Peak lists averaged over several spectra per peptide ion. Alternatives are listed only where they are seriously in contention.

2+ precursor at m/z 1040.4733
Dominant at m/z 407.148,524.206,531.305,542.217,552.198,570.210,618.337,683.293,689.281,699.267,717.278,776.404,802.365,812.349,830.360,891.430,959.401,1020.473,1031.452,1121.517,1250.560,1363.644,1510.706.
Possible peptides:
1) FDGSYFIETEDGTSGLDVK [0.99]
Modifications: none
Calculated monoisotopic mass: 2078.9320 Da
Assignments: 1250.56 -> y12, 717.28 -> b6, 830.36 -> b7, 570.21 -> b5, 1121.52 -> y11, 552.20 -> b5-18, 891.43 -> y9, 699.27 -> b6-18, 776.40 -> y8, 1020.47 -> y10, 689.28 -> a6, 959.40 -> b8, 542.22 -> a5, 1031.45 -> parent-18^2, 1363.64 -> y13, 618.34 -> y6, 802.37 -> a7, 812.35 -> b7-18, 531.31 -> y5, 407.15 -> b4, 1510.71 -> y14

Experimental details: The specimen is from Zea mays. Ions fragmented via CID.